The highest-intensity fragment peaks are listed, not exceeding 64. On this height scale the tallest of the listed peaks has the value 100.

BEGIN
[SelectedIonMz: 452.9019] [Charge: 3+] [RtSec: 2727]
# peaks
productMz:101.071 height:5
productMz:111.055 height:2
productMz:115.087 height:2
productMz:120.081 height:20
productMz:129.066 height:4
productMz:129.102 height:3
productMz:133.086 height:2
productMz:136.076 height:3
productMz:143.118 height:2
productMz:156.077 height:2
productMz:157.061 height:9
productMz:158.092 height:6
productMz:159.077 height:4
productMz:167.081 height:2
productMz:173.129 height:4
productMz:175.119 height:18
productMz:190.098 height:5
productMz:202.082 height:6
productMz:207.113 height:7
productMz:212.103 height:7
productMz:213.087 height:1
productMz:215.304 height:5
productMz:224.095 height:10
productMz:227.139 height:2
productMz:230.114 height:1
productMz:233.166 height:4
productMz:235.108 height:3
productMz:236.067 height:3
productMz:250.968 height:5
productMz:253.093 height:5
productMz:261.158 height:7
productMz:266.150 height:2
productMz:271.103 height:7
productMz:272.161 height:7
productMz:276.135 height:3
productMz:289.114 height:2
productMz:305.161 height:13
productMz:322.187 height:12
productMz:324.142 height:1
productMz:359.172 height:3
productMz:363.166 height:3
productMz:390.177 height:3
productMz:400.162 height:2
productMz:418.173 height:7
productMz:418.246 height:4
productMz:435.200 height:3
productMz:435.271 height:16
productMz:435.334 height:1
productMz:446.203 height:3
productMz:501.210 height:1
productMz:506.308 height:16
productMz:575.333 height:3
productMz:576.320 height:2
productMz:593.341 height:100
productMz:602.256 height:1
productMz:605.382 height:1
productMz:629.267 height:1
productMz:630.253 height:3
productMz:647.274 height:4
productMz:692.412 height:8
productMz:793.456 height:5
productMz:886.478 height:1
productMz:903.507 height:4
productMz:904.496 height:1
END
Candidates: {"[Carbamidomethyl]-GSSFQTVSALFR": "70%", "something else": "30%"}
Identified fragments:
immonium Q: 101.071
immonium F: 120.081
y1-NH3: 158.092
int(SA): 159.077
y1: 175.119
b2: 202.082
int(SF-CO): 207.113
int(QT-H2O): 212.103
int(QT): 230.114
int(LF-CO): 233.166
int(SF): 235.108
int(LF): 261.158
b3-H2O: 271.103
int(SAL): 272.161
int(FQ): 276.135
b3: 289.114
y2-NH3: 305.161
y2: 322.187
int(SFQ): 363.166
b4-H2O: 418.173
y3-NH3: 418.246
y3: 435.271
y4: 506.308
y5-H2O: 575.333
y5-NH3: 576.320
y5: 593.341
b6-H2O: 647.274
y6: 692.412
y7: 793.456
y8-H2O: 903.507
y8-NH3: 904.496

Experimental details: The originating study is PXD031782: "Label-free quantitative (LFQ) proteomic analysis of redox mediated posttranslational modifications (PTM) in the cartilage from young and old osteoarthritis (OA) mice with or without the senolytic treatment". Source organism: Mus musculus. Conditions of this sample: strain: C57BL/6; material: knee joint cartilage; health: osteoarthritis (anterior cruciate ligament transection). The sample was digested using trypsin. Acquired on Q Exactive HF.